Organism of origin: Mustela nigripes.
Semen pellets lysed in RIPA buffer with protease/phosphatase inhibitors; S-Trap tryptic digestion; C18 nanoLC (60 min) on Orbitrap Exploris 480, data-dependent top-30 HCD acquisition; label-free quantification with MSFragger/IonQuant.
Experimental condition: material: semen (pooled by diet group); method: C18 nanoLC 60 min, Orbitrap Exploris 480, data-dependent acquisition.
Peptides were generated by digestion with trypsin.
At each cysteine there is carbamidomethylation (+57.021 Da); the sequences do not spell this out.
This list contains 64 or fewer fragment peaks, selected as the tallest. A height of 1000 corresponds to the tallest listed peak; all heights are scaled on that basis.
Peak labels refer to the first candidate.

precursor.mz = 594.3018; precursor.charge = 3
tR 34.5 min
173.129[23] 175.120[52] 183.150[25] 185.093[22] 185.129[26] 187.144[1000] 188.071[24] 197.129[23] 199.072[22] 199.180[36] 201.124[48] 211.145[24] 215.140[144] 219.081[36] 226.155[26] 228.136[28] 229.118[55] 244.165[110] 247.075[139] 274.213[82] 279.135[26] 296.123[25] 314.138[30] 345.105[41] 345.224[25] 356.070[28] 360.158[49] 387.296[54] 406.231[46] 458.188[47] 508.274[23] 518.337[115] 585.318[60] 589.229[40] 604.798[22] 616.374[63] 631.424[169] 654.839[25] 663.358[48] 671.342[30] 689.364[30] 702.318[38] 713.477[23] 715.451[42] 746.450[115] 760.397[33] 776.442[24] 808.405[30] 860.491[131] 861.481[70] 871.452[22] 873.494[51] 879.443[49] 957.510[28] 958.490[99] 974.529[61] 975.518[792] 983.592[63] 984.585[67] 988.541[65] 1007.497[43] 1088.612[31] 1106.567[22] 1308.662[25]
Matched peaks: a(2) at 219.081, y(2)-18 at 226.155, y(2) at 244.165, b(2) at 247.075, b(3) at 360.158, y(4) at 508.274, y(11)^2 at 654.839, y(5) at 671.342, y(6) at 808.405, y(7) at 879.443, y(8) at 1007.497, y(9) at 1106.567, y(11) at 1308.662
Leading candidate: MDLLTTVQAHYTYPK (probable)
Chemical formula: C81H125N19O24S | Calculated mass: 1779.8866 Da | Bond coverage: 10 of 14 | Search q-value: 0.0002 | Measured neutral mass: 1779.884 Da | Order not shown by the fragments: M1-D2, T12-Y13, P14-K15